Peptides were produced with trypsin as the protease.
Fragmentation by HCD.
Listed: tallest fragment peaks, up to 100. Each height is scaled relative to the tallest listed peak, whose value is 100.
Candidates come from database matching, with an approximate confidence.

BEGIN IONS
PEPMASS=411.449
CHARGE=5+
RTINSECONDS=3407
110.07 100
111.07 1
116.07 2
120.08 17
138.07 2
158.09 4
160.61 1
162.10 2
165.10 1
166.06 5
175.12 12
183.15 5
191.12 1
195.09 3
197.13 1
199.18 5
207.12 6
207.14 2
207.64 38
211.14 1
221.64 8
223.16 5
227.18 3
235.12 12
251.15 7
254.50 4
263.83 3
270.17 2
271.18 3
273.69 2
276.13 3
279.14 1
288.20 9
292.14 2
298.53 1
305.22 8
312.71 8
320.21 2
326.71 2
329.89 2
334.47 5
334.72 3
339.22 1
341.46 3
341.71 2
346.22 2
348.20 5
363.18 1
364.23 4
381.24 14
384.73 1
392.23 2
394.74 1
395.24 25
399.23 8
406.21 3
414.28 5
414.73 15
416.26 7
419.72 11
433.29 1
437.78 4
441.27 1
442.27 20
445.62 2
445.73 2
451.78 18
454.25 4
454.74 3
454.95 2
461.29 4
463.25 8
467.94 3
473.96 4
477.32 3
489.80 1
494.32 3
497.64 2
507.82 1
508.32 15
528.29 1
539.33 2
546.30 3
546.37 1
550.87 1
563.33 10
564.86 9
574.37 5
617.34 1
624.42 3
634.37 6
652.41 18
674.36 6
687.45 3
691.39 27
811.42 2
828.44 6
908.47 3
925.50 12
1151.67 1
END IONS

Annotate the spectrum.
175.12 [y1 +R]; 288.20 [y2 +I]; 416.26 [y3 +Q]; 563.33 [y4 +F]; 634.37 [y5 +A]; 691.39 [y6 +G]; 828.44 [y7 +H]; 414.73 [y7++]; 925.50 [y8 +P]; 463.25 [y8++]; 1151.67 [y10 +LI]; 467.94 [y12+++ +HL]; 442.27 [b1 +(+304.21)-H]; 221.64 [b1++]; 539.33 [b2 +P]; 270.17 [b2++]; 652.41 [b3 +L]; 326.71 [b3++]; 395.24 [b4++ +H]; 263.83 [b4+++]; 451.78 [b5++ +L]; 508.32 [b6++ +L]; 339.22 [b6+++]; 564.86 [b7++ +I]; 454.95 [b9+++ +PH]; 473.96 [b10+++ +G]; 497.64 [b11+++ +A]; 158.09 [y1-NH3]; 271.18 [y2-NH3]; 399.23 [y3-NH3]; 546.30 [y4-NH3]; 617.34 [y5-NH3]; 674.36 [y6-NH3]; 811.42 [y7-NH3]; 406.21 [y7-NH3++]; 908.47 [y8-NH3]; 454.74 [y8-NH3++]; 414.28 [a1]; 624.42 [a3]; 183.15 [internal PL-CO]; 195.09 [internal HG]; 199.18 [internal LL-CO]; 207.12 [internal PH-CO]; 211.14 [internal PL]; 223.16 [internal LH-CO]; 227.18 [internal LL]; 235.12 [internal PH]; 251.15 [internal LH]; 276.13 [internal FQ]; 292.14 [internal PHG]; 348.20 [internal PLH]; 363.18 [internal PHGA]; 364.23 [internal LHL]; 461.29 [internal PLHL]; 477.32 [internal LHLL]; 574.37 [internal PLHLL]; 687.45 [internal PLHLLI]; 110.07 [Imm-H]; 120.08 [Imm-F]; 305.22 [tag ion]

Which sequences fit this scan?
(+304.21)-HPLHLLIPHGAFQIR
P(correct): 0.99
Not ruled out: none

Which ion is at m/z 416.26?
mz=416.26; ion=y3; description=the last 3 residues (QIR), charge 1+

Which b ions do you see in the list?
b1, b2, b3, b4, b5, b6, b7, b9, b10 and b11.

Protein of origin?
RNA ligase 1 (RLIG1, Q8N999), residues 213 to 227.

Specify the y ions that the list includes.
y1, y2, y3, y4, y5, y6, y7, y8, y10 and y12.